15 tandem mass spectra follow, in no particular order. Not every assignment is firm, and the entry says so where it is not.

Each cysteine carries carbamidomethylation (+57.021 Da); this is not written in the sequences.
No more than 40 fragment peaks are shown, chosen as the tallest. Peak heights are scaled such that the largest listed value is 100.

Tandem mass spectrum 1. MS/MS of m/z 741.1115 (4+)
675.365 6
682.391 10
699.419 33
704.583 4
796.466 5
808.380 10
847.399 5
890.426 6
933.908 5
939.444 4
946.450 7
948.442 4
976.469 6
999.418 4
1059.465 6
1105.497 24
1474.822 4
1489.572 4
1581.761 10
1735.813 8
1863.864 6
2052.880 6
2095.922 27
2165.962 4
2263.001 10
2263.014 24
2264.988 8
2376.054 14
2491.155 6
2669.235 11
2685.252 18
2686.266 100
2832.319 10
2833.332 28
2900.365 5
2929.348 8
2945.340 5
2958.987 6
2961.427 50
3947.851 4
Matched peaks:
- y(6), 675.365
- y(9), 976.469
- y(19), 2165.962
- y(20), 2263.014
- y(24), 2686.266
- y(25), 2833.332
- b(6), 699.419
- b(7), 796.466
- y(24)-NH3, 2669.235
- b(6)-NH3, 682.391
- precursor, 2961.427
Sequence: KFPVLNPATEEVICHVEEGDKADVDK and a sodium ion in place of a proton (+21.982 Da), position not fixed by the fragments (0.40)

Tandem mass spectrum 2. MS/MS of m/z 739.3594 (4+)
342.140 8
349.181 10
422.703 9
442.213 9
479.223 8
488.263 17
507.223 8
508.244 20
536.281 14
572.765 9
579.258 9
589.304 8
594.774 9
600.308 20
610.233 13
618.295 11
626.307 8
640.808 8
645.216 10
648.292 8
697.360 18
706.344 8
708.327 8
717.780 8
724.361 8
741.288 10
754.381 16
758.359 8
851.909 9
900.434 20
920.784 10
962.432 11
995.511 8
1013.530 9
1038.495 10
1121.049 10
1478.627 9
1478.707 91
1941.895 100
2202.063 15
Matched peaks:
- y(6), 600.308
- y(7), 697.360
- y(7)++, 349.181
- y(8), 754.381
- y(9)++, 442.213
- y(21), 1941.895
- y(30)+++, 920.784
- b(7), 618.295
- b(10), 900.434
- b(11), 1013.530
- y(21)-H2O++, 962.432
- b(11)-H2O, 995.511
- internal PVGPQG, 536.281
Sequence: GHP[Oxidation]GPVGPQGLP[Oxidation]GAAGHP[Oxidation]GVEGPEGPP[Oxidation]GPTGR (0.35)

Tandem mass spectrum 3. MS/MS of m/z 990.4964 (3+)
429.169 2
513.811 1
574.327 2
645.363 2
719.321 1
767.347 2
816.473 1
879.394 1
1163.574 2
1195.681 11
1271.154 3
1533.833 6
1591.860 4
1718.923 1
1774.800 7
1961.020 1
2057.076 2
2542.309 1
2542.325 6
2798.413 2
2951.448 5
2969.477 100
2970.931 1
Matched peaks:
- y(6), 574.327
- y(7), 645.363
- y(13), 1195.681
- y(17), 1533.833
- y(19), 1718.923
- y(23), 2057.076
- y(28)++, 1271.154
- b(5), 429.169
- b(17)++, 767.347
- b(20), 1774.800
- b(20)-NH3++, 879.394
- precursor, 2969.477
Sequence: GDAGQP[Oxidation]GEKGPP[Oxidation]GAQGPPGSP[Oxidation]GPLGIAGLTGAR (0.25); GDAGQPGEKGP[Oxidation]P[Oxidation]GAQGPPGSP[Oxidation]GPLGIAGLTGAR (0.05)
Too few site-determining ions to place the modification firmly.

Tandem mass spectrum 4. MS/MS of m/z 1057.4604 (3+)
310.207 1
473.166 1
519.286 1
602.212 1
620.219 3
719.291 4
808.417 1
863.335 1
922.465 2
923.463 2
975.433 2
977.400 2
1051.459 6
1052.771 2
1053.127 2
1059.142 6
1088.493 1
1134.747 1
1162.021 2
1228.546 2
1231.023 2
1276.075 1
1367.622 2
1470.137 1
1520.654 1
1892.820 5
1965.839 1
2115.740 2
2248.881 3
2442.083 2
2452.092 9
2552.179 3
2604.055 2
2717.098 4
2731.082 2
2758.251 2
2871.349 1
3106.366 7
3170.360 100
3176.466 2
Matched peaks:
- y(6), 808.417
- y(7), 922.465
- y(11), 1367.622
- y(16), 1892.820
- y(19)++, 1088.493
- y(20)++, 1162.021
- y(21), 2452.092
- y(22)++, 1276.075
- b(5), 620.219
- b(6), 719.291
- b(20), 2248.881
- b(4)-H2O, 473.166
- b(5)-H2O, 602.212
- precursor-H2O+++, 1051.459
- precursor, 3170.360
Sequence: MTEEEVEM[Oxidation]LVAGHEDSN[Deamidated]GCINYEELVR (0.90)

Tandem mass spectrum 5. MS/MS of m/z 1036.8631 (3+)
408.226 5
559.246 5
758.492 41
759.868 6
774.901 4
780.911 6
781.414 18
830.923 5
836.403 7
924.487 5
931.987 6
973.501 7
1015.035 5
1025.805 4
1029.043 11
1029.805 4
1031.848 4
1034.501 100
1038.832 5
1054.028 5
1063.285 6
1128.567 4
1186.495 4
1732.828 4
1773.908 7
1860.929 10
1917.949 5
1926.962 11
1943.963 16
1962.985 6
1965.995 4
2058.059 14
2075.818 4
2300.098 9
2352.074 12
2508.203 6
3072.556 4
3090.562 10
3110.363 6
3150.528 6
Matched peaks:
- y(8), 836.403
- y(10), 1034.501
- b(6), 758.492
- b(15), 1773.908
- b(16), 1860.929
- b(17)-H2O, 1943.963
- b(18)-NH3, 2058.059
- b(18)-H2O++, 1029.043
- b(20)-NH3++, 1128.567
Sequence: LVYLLRPPMTNCISN[Deamidated]STLPTGETSVDTK (0.30); LVYLLRPPMTN[Deamidated]CISNSTLPTGETSVDTK (0.25)
Too few site-determining ions to place the modification firmly.

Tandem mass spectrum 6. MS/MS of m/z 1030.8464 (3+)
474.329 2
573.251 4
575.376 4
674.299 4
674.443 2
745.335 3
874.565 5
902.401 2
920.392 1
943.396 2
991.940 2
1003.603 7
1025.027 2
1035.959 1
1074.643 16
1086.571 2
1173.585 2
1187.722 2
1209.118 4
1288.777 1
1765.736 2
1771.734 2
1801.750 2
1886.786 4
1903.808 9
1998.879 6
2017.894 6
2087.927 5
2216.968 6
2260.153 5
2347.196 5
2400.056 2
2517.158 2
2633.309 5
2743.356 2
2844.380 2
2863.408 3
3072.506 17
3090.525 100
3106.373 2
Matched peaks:
- y(4), 474.329
- y(5), 575.376
- y(6), 674.443
- y(8), 874.565
- y(9), 1003.603
- y(10), 1074.643
- y(11), 1187.722
- y(12), 1288.777
- y(20)++, 1086.571
- y(23)++, 1209.118
- y(25), 2633.309
- b(5), 573.251
- b(6), 674.299
- b(7), 745.335
- b(18), 1903.808
- b(20), 2087.927
- b(21), 2216.968
- y(26)-H2O, 2743.356
- y(27)-H2O, 2844.380
- b(18)-NH3, 1886.786
- b(19)-H2O, 1998.879
- b(23)-NH3, 2400.056
- precursor, 3090.525
Sequence: LDTQDTASSLQSDSTTETIAESIVTTILK plus a sodium ion in place of a proton (+21.982 Da), site not determined (0.40)

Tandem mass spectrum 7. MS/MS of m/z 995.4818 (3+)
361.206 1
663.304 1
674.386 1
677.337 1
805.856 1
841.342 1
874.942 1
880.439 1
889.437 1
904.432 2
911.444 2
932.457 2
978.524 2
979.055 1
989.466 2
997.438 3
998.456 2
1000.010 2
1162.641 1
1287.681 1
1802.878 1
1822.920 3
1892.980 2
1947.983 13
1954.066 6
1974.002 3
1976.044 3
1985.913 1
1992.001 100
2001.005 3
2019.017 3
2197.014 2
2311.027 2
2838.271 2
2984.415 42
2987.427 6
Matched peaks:
- y(3), 361.206
- y(8), 904.432
- y(20), 2197.014
- y(21), 2311.027
- b(6), 674.386
- b(26), 2838.271
- y(18)-NH3++, 998.456
- b(17)-NH3++, 932.457
- precursor-H2O+++, 989.466
- precursor, 2984.415
Sequence: KTFPTVNPSTGEVICQVAEGNKEDVDK with a sodium ion in place of a proton (+21.982 Da) (unlocalised) (0.40)

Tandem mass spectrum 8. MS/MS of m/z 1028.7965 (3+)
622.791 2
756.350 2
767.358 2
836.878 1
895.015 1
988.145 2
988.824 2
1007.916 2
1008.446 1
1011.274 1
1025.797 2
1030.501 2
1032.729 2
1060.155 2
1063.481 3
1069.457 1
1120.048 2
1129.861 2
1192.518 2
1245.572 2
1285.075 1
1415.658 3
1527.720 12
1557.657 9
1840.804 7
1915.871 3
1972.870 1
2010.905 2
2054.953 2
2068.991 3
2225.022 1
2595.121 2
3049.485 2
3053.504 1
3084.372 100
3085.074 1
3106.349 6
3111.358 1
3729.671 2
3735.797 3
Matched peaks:
- y(6), 767.358
- y(14), 1557.657
- y(17), 1840.804
- y(19), 2010.905
- b(14)++, 622.791
- b(17), 1527.720
- b(21), 1915.871
- b(22), 1972.870
- b(27), 2595.121
- precursor, 3084.372
Sequence: GHP[Oxidation]GSP[Oxidation]GPAGNP[Oxidation]GLP[Oxidation]GLP[Oxidation]GSMGDMVNYDDIK (0.30)

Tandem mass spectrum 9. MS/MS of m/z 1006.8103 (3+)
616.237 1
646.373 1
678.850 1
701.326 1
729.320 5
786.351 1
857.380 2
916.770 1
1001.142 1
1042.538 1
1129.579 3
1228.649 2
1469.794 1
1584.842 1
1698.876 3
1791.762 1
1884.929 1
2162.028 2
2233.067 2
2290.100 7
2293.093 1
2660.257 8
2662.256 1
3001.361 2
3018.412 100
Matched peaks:
- y(6), 646.373
- y(10), 1042.538
- y(11), 1129.579
- y(12), 1228.649
- y(14)++, 678.850
- y(15), 1469.794
- y(16), 1584.842
- y(17), 1698.876
- y(19), 1884.929
- y(22), 2162.028
- y(23), 2233.067
- y(24), 2290.100
- y(27), 2660.257
- b(6), 616.237
- b(7), 729.320
- b(8), 786.351
- b(9), 857.380
- a(7), 701.326
- precursor-NH3+++, 1001.142
- precursor, 3018.412
Sequence: VGDSPCIGAGGYADNN[Deamidated]LGAVSTTGHGESILK (0.65); VGDSPCIGAGGYADN[Deamidated]NLGAVSTTGHGESILK (0.20)
Too few site-determining ions to place the modification firmly.

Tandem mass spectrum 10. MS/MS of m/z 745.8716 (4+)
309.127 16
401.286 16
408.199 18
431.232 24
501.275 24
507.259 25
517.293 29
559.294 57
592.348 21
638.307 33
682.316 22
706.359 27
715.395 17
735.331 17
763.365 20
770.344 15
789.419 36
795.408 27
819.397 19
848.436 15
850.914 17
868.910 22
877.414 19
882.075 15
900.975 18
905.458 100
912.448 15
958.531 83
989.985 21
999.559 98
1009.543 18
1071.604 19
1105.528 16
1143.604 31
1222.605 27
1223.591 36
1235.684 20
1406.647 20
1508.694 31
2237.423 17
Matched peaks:
- y(4), 431.232
- y(6), 559.294
- y(7), 706.359
- y(9), 848.436
- y(10), 905.458
- b(3), 309.127
- b(4), 408.199
- b(6), 638.307
- b(13), 1406.647
Sequence: NHGVVMPDANKENTLN[Deamidated]QLVGAAFGAAGQR (0.35); NHGVVMPDANKENTLNQ[Deamidated]LVGAAFGAAGQR (0.20); NHGVVMPDANKEN[Deamidated]TLNQLVGAAFGAAGQR (0.15); NHGVVMPDAN[Deamidated]KENTLNQLVGAAFGAAGQR (0.10)
Too few site-determining ions to place the modification firmly.

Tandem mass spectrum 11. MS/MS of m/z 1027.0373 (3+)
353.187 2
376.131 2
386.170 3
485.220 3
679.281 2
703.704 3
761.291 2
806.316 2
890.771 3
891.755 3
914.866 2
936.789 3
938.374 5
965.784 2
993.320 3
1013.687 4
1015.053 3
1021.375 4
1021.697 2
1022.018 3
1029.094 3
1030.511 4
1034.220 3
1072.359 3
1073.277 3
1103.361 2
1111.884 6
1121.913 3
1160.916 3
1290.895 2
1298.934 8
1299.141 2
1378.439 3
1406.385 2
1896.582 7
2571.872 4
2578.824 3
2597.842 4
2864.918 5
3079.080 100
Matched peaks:
- y(5), 679.281
- y(7), 938.374
- y(13)++, 806.316
- b(4), 386.170
- b(16), 1896.582
- precursor-NH3+++, 1021.375
- precursor, 3079.080
Sequence: VNDGVCDCCDGTDEYNSGTVCENTCR with a sodium ion in place of a proton (+21.982 Da); the site is not settled (0.40)

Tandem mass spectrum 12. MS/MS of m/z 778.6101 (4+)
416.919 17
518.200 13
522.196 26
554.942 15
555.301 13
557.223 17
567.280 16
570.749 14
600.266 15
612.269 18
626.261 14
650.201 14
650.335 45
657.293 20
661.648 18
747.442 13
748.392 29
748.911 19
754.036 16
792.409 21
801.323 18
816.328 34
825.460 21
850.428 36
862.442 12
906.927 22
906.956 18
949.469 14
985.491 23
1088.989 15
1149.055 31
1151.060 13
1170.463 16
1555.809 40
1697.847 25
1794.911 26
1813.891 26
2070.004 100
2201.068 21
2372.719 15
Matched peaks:
- y(7), 825.460
- y(8), 985.491
- y(10)++, 650.335
- y(12)++, 748.392
- y(14), 1697.847
- y(15)++, 906.927
- y(18), 2070.004
- b(5), 557.223
- b(7), 816.328
Sequence: NQQEGVCPEGSIDN[Deamidated]SPVKWCALSHLER (0.75)

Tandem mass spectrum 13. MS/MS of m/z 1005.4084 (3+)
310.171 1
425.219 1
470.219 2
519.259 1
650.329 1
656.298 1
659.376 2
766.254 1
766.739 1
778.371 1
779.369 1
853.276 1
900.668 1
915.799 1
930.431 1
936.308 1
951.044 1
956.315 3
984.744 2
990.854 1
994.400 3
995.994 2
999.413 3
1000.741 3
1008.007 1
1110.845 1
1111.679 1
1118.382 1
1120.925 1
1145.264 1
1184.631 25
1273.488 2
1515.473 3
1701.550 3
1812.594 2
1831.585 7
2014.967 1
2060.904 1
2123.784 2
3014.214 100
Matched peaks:
- y(2), 310.171
- y(6), 778.371
- b(4), 470.219
- b(5), 656.298
- b(12), 1515.473
- b(13), 1701.550
- b(14)++, 915.799
- b(14)-H2O, 1812.594
- precursor, 3014.214
Sequence: KPEDWDEEM[Oxidation]DGEWEPPVIQNPEYK, carrying a calcium ion in place of two protons (+37.947 Da) at an undetermined site (0.35)

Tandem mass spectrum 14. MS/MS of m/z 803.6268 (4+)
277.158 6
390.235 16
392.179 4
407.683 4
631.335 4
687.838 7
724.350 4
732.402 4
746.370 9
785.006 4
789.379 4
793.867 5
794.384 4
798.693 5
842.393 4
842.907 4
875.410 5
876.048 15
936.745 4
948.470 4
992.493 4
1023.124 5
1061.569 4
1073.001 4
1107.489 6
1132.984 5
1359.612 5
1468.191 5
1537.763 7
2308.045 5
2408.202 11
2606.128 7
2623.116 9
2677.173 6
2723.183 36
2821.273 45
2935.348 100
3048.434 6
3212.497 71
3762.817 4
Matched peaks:
- y(6), 631.335
- y(7), 746.370
- y(8), 875.410
- y(13), 1359.612
- y(25), 2723.183
- y(27), 2935.348
- y(27)++, 1468.191
- y(28), 3048.434
- b(2), 277.158
- b(3), 390.235
- b(7), 842.393
- y(24)-H2O, 2606.128
- b(14)-H2O++, 789.379
Sequence: YLIVVTDGHPLEGYKEPCGGLEDAVNEAK and a calcium ion in place of two protons (+37.947 Da), position not fixed by the fragments (0.40)

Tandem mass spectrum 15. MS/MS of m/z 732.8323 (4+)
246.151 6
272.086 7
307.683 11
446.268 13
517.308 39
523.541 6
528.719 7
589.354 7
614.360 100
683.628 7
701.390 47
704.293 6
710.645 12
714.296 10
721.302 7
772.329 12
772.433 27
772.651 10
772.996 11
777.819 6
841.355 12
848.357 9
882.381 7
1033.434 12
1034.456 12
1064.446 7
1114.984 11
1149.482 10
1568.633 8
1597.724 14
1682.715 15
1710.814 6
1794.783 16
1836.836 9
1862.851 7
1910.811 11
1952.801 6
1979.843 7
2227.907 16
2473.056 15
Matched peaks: -
Sequence: unassigned

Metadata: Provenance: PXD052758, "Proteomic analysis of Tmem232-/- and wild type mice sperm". The sample comes from Mus musculus. The peptides come from proteins digested with trypsin. These spectra were measured on timsTOF Pro. Note that fragments of known charge are reported as if singly charged.